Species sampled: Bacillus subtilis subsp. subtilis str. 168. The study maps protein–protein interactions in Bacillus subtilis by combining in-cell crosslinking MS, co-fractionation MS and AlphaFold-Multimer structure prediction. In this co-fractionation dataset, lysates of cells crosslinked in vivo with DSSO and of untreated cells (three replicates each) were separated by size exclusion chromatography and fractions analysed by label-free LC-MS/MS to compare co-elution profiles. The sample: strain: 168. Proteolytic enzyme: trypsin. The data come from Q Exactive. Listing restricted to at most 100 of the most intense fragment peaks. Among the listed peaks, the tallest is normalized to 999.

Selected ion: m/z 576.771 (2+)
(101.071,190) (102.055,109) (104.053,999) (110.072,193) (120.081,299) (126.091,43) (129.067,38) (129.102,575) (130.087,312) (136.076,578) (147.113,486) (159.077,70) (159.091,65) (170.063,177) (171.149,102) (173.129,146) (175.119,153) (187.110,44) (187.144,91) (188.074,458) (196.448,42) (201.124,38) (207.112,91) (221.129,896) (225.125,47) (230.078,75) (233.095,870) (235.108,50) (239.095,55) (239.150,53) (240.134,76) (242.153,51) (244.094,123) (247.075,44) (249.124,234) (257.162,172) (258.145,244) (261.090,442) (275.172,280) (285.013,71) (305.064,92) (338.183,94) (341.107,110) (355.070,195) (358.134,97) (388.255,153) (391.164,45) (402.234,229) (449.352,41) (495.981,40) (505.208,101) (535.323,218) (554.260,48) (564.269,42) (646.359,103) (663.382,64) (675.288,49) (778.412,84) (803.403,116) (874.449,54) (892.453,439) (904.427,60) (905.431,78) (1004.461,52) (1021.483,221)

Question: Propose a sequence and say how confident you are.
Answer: MENDQFLQK [0.99]

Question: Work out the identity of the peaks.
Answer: Imm-M 104.053, a2 233.095, y1-H2O 129.102, y1 147.113, b2 261.090, y7 892.453, y1-NH3 130.087, Imm-F 120.081, y2 275.172, y2-NH3 258.145, y4 535.323, Imm-Q 101.071, y2-H2O 257.162, y3 388.255, internal EN 244.094, Imm-E 102.055, y5-NH3 646.359, internal NDQF 505.208, internal NDQ 358.134, y6 778.412, internal ND 230.078, y5 663.382, y7-H2O 874.449, y8-NH3 1004.461, internal DQF 391.164

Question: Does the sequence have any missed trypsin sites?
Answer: Zero missed sites.

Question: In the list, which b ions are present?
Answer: b2.